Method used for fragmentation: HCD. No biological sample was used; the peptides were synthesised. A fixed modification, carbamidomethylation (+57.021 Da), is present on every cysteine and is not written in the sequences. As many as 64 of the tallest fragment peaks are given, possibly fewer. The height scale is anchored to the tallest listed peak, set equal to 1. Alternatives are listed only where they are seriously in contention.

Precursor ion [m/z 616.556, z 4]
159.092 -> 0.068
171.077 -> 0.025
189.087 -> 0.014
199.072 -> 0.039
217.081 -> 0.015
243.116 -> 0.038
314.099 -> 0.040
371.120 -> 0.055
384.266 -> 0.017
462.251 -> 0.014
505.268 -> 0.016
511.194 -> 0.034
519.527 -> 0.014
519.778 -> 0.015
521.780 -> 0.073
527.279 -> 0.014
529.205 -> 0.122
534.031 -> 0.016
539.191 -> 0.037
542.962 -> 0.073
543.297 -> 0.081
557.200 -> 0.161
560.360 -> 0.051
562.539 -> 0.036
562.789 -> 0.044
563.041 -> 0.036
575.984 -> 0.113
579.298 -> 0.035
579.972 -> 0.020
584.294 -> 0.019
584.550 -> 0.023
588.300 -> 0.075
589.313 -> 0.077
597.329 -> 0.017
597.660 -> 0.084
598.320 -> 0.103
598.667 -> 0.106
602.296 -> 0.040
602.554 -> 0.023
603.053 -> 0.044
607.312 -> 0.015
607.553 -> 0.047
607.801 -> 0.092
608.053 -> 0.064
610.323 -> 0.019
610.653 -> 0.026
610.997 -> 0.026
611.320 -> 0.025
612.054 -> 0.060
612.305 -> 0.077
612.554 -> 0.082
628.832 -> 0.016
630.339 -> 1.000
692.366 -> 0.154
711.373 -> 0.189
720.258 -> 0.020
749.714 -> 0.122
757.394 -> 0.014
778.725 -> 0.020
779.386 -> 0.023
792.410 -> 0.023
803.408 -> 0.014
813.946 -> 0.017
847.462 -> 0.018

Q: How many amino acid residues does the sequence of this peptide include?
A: 20 residues.

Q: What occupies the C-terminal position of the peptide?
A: It is lysine (K).

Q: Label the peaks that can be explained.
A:
  159.092 immonium W
  189.087 a2
  199.072 b2-H2O
  217.081 b2
  314.099 b3-H2O
  371.120 b4-H2O
  462.251 y11+++
  505.268 y12+++
  521.780 y8++
  542.962 y13+++
  543.297 y13+++ M+1
  557.200 b5-H2O
  562.539 y18++++
  562.789 y18++++ M+1
  563.041 y18++++ M+2
  575.984 y14+++
  579.298 y9++
  584.294 y19++++
  584.550 y19++++ M+1
  612.054 parent-H2O++++
  612.305 parent-NH3++++
  612.554 parent-NH3++++ M+1
  628.832 y10++
  630.339 y15+++
  692.366 y16+++
  711.373 y17+++
  720.258 b6-H2O
  749.714 y18+++
  757.394 y12++
  778.725 y19+++
  792.410 y6
  813.946 y13++

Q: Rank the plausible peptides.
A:
- ESDGWYVLEKVDLHPQLCFK (99%)